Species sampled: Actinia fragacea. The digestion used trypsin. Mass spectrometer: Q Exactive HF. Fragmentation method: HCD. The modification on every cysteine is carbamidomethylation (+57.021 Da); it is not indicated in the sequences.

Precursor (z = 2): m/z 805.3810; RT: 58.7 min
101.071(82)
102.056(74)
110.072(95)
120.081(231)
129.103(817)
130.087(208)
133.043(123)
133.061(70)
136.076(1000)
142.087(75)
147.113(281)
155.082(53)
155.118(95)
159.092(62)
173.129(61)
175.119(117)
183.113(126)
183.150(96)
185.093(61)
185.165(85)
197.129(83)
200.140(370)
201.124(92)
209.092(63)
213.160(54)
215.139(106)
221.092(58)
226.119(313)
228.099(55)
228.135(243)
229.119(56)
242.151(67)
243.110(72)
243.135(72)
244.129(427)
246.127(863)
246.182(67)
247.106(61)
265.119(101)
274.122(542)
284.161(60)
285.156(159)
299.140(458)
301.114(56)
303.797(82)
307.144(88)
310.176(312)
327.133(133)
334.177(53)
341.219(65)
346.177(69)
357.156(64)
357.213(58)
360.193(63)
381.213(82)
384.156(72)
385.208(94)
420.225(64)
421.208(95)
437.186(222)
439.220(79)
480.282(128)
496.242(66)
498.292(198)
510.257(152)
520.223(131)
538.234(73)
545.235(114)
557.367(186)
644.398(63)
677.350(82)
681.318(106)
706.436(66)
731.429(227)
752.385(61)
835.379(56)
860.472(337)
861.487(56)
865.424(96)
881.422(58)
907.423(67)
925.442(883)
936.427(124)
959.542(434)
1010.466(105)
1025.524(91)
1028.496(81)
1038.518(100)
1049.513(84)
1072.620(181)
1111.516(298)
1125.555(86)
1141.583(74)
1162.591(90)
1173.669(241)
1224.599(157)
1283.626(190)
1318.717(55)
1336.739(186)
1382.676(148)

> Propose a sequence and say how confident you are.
{"YYGTSLPFGQDSFK": 0.99}

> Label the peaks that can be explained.
m/z 101.071: imm(Q)
m/z 120.081: imm(F)
m/z 129.103: y(1)-H2O
m/z 130.087: y(1)-NH3
m/z 136.076: imm(Y)
m/z 147.113: y(1)
m/z 299.140: a(2)
m/z 301.114: internal-GQD
m/z 327.133: b(2)
m/z 381.213: y(3)
m/z 384.156: b(3)
m/z 496.242: y(4)
m/z 545.235: internal-PFGQD
m/z 681.318: y(6)
m/z 907.423: y(8)-H2O
m/z 925.442: y(8)
m/z 1038.518: y(9)
m/z 1125.555: y(10)
m/z 1283.626: y(12)

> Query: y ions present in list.
y1, y3, y4, y6, y8, y9, y10 and y12.

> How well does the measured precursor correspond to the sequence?
By calculation the m/z is 805.3803, which means an error of +0.9 ppm.